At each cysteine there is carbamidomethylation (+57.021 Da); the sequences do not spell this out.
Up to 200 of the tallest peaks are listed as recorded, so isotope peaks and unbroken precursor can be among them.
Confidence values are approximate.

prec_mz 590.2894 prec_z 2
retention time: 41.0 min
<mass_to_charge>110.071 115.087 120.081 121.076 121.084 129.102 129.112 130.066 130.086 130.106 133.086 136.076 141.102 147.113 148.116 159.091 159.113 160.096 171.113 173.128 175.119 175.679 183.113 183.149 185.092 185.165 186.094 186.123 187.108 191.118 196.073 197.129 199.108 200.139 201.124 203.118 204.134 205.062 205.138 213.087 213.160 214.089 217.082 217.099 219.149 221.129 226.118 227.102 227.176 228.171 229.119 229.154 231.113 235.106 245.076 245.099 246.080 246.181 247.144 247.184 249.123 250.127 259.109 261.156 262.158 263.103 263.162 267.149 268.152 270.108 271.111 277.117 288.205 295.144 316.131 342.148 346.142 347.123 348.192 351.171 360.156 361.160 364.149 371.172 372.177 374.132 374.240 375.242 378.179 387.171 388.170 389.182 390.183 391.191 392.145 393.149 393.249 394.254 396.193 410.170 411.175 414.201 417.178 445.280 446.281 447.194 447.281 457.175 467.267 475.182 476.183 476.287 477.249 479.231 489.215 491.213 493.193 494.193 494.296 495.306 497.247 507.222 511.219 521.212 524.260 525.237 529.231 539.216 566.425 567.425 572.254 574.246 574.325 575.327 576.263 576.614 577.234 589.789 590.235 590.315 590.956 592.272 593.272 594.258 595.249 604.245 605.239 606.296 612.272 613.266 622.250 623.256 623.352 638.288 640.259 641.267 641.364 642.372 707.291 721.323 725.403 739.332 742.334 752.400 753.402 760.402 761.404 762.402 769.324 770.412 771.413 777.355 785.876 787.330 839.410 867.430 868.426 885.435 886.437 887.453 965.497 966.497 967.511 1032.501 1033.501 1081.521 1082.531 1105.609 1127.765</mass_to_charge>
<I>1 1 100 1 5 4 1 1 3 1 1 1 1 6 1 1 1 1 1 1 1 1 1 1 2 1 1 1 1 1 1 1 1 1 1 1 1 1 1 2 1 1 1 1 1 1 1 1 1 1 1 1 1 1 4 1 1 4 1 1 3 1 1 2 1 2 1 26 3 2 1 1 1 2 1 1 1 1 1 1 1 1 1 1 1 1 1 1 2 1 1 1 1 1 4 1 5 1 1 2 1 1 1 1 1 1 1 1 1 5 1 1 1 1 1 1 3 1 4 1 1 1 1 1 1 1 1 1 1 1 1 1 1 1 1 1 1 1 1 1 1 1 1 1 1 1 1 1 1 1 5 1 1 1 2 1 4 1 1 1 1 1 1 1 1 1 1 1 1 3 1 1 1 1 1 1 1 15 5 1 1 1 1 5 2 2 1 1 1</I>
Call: FFDEFTFVK (confident)
Mods: none | Calculated mass: 1178.5648 Da | Mass error: -0.5 ppm | Intensity explained: 77% | From protein: Pantetheinase (VNN1, O95497) | Stretches of unproven order: none
Ions assigned: y1 147.113, y2 246.181, y3 393.249, y4 494.296, y5 641.364, y6 770.412, y7 885.435, y8 1032.501, b2 295.144, b3 410.170, b4 539.216, b6 787.330, y1-18 129.102, y1-17 130.086, y2-18 228.171, y2-17 229.154, y4-18 476.287, y5-18 623.352, y6-18 752.400, y7-18 867.430, b6-18 769.324, a2 267.149, a4 511.219, internal-DE-28 217.082, internal-FV-28 219.149, internal-FT-28 221.129, internal-FT-18 231.113, internal-FD-28 235.106, internal-DE 245.076, internal-FV 247.144, internal-FT 249.123, internal-EF-18 259.109, internal-FD 263.103, internal-EF 277.117, internal-TFV 348.192, internal-FDE-18 374.132, internal-FTF-18 378.179, internal-FDE 392.145, internal-FTF 396.193, internal-DEFT 493.193, internal-EFTF 525.237, immonium F 120.081, immonium F isotope 121.084, y1 isotope 148.116, internal-DE isotope 246.080, y2 isotope 247.184, internal-FT isotope 250.127, a2 isotope 268.152, internal-FDE isotope 393.149, y3 isotope 394.254, b3 isotope 411.175, internal-DEFT isotope 494.193, y5 isotope 642.372, y6-18 isotope 753.402, y6 isotope 771.413, y7-18 isotope 868.426, y7 isotope 886.437, y8 isotope 1033.501

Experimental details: The sample material stems from Homo sapiens. Sample details: material: urine; clinical group: healthy; extract: protein fraction (ultrafiltration retentate, digested); fraction: fraction 3-5; method: LC-MS/MS, Q Exactive. Note that fragmentation was by HCD.